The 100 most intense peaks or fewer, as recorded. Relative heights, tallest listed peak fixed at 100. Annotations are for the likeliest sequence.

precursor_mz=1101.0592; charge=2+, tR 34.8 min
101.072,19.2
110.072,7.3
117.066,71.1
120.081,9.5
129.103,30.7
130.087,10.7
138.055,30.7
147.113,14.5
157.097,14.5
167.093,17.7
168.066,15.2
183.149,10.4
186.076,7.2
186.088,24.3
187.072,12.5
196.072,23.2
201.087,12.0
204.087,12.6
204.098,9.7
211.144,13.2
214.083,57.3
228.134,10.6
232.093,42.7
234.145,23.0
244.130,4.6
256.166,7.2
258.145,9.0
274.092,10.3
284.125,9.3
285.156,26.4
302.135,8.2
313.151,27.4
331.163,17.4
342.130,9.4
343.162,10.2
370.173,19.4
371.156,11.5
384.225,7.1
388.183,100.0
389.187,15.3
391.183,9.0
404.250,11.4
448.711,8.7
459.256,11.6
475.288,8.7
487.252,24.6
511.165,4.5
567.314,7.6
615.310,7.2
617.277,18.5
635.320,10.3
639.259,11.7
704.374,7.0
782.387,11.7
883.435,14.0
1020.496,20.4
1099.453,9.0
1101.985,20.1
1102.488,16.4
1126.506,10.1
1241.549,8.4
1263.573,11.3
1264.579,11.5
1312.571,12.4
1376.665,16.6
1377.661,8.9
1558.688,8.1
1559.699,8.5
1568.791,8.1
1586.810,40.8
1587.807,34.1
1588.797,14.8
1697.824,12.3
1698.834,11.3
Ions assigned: b4 (388.183); a1 (117.066); b2-H2O (214.083); b2 (232.093); y14 (1586.810); y14+i (1587.807); y1-H2O (129.103); b3-H2O (313.151); int(GVQ) (285.156); b5 (487.252); y2 (234.145); y9 (1020.496); b4-H2O (370.173); imm(Q) (101.072); b3 (331.163); y12 (1376.665); b4+i (389.187); y14+2i (1588.797); int(VG) (157.097); y1 (147.113); y8 (883.435); int(PI) (211.144); y15-NH3 (1697.824); y7 (782.387); a5 (459.256); y11+i (1264.579); y4 (404.250); y15-NH3+i (1698.834); y11 (1263.573); y1-NH3 (130.087); int(VQ) (228.134); int(PI-CO) (183.149); y6 (635.320); a2 (204.098); imm(F) (120.081); int(GLS) (258.145); y12+i (1377.661); y5 (475.288); y14-H2O (1568.791); int(PILNE) (567.314); imm(H) (110.072); b6 (615.310); int(VGV) (256.166); int(VGVQ) (384.225); int(PILNEH) (704.374); int(SVG) (244.130)
Assignment: [Carbamidomethyl]-SSVGVQPILNEHTFC[Carbamidomethyl]AGLSK (confidence 0.75)

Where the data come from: The sample was sourced from Equus caballus. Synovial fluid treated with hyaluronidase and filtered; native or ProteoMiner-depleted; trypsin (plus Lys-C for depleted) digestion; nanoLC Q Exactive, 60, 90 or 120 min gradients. Conditions of this sample: material: synovial fluid; extract: native (no depletion). For digestion, trypsin was used. Run on Q Exactive.